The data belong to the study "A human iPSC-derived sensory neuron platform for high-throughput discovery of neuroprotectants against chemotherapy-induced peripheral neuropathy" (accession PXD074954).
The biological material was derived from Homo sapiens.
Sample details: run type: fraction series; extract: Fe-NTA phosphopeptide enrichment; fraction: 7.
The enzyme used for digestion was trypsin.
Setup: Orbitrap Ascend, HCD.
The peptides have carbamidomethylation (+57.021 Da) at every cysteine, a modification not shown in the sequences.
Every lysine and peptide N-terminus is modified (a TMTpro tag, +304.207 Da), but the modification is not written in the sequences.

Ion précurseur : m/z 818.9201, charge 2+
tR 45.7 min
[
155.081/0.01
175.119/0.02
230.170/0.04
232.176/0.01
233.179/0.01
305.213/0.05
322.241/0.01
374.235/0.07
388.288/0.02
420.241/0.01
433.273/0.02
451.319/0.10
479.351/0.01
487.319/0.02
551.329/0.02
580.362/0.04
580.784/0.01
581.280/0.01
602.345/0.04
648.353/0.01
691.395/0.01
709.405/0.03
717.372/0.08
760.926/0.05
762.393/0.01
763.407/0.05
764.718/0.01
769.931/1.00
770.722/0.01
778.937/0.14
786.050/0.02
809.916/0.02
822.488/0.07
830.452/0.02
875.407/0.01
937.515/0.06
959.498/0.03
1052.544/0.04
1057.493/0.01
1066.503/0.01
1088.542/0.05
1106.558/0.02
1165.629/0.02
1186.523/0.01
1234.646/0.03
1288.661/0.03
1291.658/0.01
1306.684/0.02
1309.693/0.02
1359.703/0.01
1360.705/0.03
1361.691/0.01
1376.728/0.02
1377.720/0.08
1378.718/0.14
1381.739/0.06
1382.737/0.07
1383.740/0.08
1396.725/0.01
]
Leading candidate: S[Phospho]IDDLEEK
Probability correct: 99%
Chemical formula: C55[13C]14H116N11[15N]4O27P; Intensity explained: 57%
Peak identities:
[
155.081/0.01 unknown
175.119/0.02 unknown
230.170/0.04 unknown
232.176/0.01 unknown
233.179/0.01 unknown
305.213/0.05 intact tag
322.241/0.01 unknown
374.235/0.07 unknown
388.288/0.02 unknown
420.241/0.01 unknown
433.273/0.02 unknown
451.319/0.10 y1
479.351/0.01 unknown
487.319/0.02 b2-H3PO4
551.329/0.02 unknown
580.362/0.04 y2
580.784/0.01 unknown
581.280/0.01 unknown
602.345/0.04 b3-H3PO4
648.353/0.01 unknown
691.395/0.01 y3-H2O
709.405/0.03 y3
717.372/0.08 b4-H3PO4
760.926/0.05 unknown
762.393/0.01 unknown
763.407/0.05 unknown
764.718/0.01 unknown
769.931/1.00 precursor-H3PO4 2+
770.722/0.01 unknown
778.937/0.14 unknown
786.050/0.02 unknown
809.916/0.02 precursor-H2O 2+
822.488/0.07 y4
830.452/0.02 b5-H3PO4
875.407/0.01 unknown
937.515/0.06 y5
959.498/0.03 b6-H3PO4
1052.544/0.04 y6
1057.493/0.01 unknown
1066.503/0.01 unknown
1088.542/0.05 b7-H3PO4
1106.558/0.02 unknown
1165.629/0.02 y7
1186.523/0.01 b7
1234.646/0.03 unknown
1288.661/0.03 unknown
1291.658/0.01 unknown
1306.684/0.02 unknown
1309.693/0.02 unknown
1359.703/0.01 unknown
1360.705/0.03 unknown
1361.691/0.01 unknown
1376.728/0.02 unknown
1377.720/0.08 unknown
1378.718/0.14 unknown
1381.739/0.06 unknown
1382.737/0.07 unknown
1383.740/0.08 unknown
1396.725/0.01 unknown
]